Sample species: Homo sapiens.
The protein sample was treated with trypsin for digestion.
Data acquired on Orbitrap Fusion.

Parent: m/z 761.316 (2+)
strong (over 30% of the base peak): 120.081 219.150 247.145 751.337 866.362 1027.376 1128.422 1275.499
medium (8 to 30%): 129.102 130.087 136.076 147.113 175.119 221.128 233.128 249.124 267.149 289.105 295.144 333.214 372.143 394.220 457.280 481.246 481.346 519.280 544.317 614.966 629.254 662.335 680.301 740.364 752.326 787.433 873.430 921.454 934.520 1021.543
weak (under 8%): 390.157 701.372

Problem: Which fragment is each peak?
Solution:
| m/z | ion |
|---|---|
| 219.150 | a2 |
| 120.081 | imm F |
| 247.145 | b2 |
| 1027.376 | y9 |
| 866.362 | y8 |
| 1128.422 | y10 |
| 751.337 | y7 |
| 1275.499 | y11 |
| 680.301 | y6 |
| 129.102 | y1-H2O |
| 147.113 | y1 |
| 221.128 | internal-FT-CO |
| 249.124 | internal-FT |
| 519.280 | y5 |
| 394.220 | b3 |
| 333.214 | y3 |
| 130.087 | y1-NH3 |
| 629.254 | y11-H2O^2 |
| 752.326 | parent-H2O^2 |
| 295.144 | internal-FF |
| 267.149 | internal-FF-CO |

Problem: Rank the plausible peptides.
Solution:
#1 VFFTC(+58.01)N(+0.98)AC(+58.01)GESVK: confident

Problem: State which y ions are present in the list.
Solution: y1, y3, y5, y6, y7, y8, y9, y10 and y11.

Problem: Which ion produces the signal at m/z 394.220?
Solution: The ion at m/z 394.220 is b3, corresponding to the first 3 residues (VFF), charge 1+.

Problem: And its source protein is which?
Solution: Cell growth-regulating nucleolar protein (LYAR, Q9NX58), residues 2 to 14.

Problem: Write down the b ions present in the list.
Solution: b2 and b3.